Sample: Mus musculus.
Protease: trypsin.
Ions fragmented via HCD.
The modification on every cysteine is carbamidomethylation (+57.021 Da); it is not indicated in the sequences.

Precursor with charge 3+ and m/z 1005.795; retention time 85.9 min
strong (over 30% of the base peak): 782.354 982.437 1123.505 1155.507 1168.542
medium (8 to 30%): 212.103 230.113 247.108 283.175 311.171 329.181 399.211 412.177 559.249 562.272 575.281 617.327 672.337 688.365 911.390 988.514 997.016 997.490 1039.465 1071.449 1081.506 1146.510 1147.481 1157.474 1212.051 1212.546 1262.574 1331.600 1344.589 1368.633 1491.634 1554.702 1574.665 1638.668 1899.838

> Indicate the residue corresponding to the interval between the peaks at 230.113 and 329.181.
The residue matching the gap of 99.068 is valine (V), residue mass 99.068.

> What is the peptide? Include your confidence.
* AASVYTLPAGADFLM[Oxidation]CYSVAEGYYSHR [99%]

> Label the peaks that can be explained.
| m/z | ion |
|---|---|
| 1155.507 | y20(2+) |
| 1123.505 | y20-CH4SO(2+) |
| 982.437 | y8 |
| 782.354 | y6 |
| 1168.542 | y10 |
| 1491.634 | y12 |
| 212.103 | b3-H2O |
| 311.171 | b4-H2O |
| 911.390 | y7 |
| 1081.506 | y9 |
| 1212.546 | y21(2+) 13C |
| 230.113 | b3 |
| 1331.600 | y11 |
| 1638.668 | y13 |
| 1574.665 | y13-CH4SO |
| 562.272 | y4 |
| 688.365 | b7-H2O |
| 575.281 | b6-H2O |
| 399.211 | y3 |
| 559.249 | int(PAGADF) |
| 1071.449 | y18(2+) |
| 1212.051 | y21(2+) |
| 329.181 | b4 |
| 1146.510 | y20-H2O(2+) |
| 1262.574 | y22(2+) |

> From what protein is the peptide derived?
Caspase-6 (Casp6, O08738), residues 176 to 202.

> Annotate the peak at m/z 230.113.
The identity of the m/z 230.113 peak is b3: the first 3 residues (AAS), charge 1+.

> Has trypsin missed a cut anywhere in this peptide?
No missed cleavages.

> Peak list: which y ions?
y3, y4, y6, y7, y8, y9, y10, y11, y12, y13, y18, y20, y21 and y22.